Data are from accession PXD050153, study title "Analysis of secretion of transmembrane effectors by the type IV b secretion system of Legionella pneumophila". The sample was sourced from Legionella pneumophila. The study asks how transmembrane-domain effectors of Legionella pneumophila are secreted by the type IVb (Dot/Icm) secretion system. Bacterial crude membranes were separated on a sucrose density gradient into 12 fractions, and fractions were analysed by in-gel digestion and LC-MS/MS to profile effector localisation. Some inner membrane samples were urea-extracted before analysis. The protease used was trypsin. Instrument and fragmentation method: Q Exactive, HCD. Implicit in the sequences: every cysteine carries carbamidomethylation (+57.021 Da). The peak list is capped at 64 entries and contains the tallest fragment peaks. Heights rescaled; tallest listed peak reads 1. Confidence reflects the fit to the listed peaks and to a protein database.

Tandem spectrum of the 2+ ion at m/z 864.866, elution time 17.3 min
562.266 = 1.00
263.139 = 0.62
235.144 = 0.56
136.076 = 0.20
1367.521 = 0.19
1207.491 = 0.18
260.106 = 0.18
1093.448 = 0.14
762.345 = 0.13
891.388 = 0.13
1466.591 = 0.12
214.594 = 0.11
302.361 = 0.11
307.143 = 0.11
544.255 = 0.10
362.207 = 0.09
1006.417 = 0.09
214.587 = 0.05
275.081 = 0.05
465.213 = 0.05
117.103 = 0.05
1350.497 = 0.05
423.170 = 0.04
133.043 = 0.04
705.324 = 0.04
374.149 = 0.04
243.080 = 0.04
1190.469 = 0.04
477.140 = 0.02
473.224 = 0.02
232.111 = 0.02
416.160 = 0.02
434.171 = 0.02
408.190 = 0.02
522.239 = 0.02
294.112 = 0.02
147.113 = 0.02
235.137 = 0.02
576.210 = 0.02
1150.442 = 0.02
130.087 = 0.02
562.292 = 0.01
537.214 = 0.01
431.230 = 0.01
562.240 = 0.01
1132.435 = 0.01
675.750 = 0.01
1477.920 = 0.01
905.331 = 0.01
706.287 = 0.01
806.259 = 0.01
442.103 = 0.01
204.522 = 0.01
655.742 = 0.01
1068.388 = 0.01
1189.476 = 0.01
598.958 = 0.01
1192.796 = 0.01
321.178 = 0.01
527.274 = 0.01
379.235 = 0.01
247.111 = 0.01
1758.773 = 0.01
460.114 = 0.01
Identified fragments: 130.087 y1-NH3 | 133.043 immonium C(cam) | 136.076 immonium Y | 147.113 y1 | 232.111 internal VC-CO | 235.144 a2 | 260.106 internal VC | 263.139 b2 | 275.081 internal CN | 307.143 y2 | 362.207 b3 | 374.149 internal VCN | 408.190 y3 | 416.160 internal PGTC | 465.213 y4 | 477.140 internal CNSD | 522.239 b4 | 544.255 y5-H2O | 562.266 y5 | 675.750 y12-NH3++ | 705.324 y6 | 706.287 b6-NH3 | 762.345 y7 | 891.388 y8 | 1006.417 y9 | 1093.448 y10 | 1150.442 b10-NH3 | 1189.476 y11-H2O | 1190.469 y11-NH3 | 1207.491 y11 | 1350.497 y12-NH3 | 1367.521 y12 | 1466.591 y13
Putative peptide: YVVCNSDEGE[Methyl]PGTCK (confidence 0.90)
Modifications: methylation on E10; Theoretical neutral mass: 1727.7131 Da; Bonds covered: 13 of 14; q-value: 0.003; Measured neutral mass: 1727.717 Da